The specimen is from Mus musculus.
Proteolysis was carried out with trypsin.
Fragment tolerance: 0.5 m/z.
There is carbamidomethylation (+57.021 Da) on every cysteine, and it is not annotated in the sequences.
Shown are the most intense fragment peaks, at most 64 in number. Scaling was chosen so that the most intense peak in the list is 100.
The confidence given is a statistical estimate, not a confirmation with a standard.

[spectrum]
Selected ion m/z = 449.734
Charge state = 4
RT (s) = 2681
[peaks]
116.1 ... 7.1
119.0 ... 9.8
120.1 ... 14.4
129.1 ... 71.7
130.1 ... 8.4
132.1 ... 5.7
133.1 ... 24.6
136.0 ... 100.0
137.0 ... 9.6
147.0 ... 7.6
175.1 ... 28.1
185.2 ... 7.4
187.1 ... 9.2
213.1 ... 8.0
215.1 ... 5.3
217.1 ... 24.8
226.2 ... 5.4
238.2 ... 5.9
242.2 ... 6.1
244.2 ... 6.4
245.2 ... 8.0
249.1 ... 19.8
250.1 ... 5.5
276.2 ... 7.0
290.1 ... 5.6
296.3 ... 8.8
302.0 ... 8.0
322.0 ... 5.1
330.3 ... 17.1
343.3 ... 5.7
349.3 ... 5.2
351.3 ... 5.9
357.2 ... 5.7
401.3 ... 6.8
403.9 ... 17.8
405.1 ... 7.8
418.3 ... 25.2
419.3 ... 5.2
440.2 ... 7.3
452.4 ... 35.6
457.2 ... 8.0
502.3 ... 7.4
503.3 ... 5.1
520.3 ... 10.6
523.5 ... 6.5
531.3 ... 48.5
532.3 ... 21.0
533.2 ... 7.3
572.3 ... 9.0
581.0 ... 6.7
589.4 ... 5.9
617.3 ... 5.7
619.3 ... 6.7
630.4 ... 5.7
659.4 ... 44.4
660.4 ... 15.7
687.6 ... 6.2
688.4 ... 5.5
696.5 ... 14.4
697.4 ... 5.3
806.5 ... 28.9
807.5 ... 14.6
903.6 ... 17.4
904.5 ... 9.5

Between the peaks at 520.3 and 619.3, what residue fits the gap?
The gap is 99.0, which matches valine (V), residue mass 99.1.

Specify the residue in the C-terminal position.
The residue is arginine (R).

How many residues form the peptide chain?
Residues: 14.

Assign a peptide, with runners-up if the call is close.
YLKDVNCPFKIQDR (very high)

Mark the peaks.
120.1 = F immonium, 136.0 = Y immonium, 175.1 = y1, 249.1 = a2, 290.1 = y2, 330.3 = y5++, 403.9 = y6++, 418.3 = y3, 419.3 = y3 isotope, 452.4 = y7++, 502.3 = b4-H2O, 520.3 = b4, 531.3 = y4, 589.4 = y9++, 619.3 = b5, 659.4 = y5, 660.4 = y5 isotope, 696.5 = y11++, 806.5 = y6, 807.5 = y6 isotope, 903.6 = y7, 904.5 = y7 isotope

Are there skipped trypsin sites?
The chain stayed uncut after K3 and K10, which makes 2.

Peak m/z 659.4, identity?
The identity of the m/z 659.4 peak is y5: the last 5 residues (KIQDR), charge 1+.

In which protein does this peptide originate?
RNA transcription, translation and transport factor protein (RTRAF, Q9CQE8), residues 63 to 76.

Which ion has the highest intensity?
Ion Y immonium is the peak at m/z 136.0: the immonium ion of tyrosine.